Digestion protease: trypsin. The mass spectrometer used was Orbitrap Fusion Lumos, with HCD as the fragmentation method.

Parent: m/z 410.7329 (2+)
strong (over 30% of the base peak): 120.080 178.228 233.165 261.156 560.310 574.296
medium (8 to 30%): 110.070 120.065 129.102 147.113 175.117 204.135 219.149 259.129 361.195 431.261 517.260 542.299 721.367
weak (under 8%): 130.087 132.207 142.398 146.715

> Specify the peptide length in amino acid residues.
8 residues.

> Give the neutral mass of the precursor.
819.451 Da, which is the difference m/z − 1.00728 multiplied by 2.

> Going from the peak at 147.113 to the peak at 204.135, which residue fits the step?
Between the peaks lies a gap of 57.022, matching glycine (G), for which the residue mass is 57.021.

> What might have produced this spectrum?
FIEGLGGK
Match probability: 0.99
Could also be: none

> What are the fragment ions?
120.080 (imm F), 129.102 (y1-H2O), 130.087 (y1-NH3), 147.113 (y1), 204.135 (y2), 233.165 (a2), 261.156 (b2), 431.261 (y5), 542.299 (b5-H2O), 560.310 (b5)

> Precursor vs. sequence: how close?
Calculated m/z: 410.7318; error: +2.7 ppm.

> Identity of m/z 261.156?
Ion b2 is the peak at m/z 261.156: the first 2 residues (FI), charge 1+.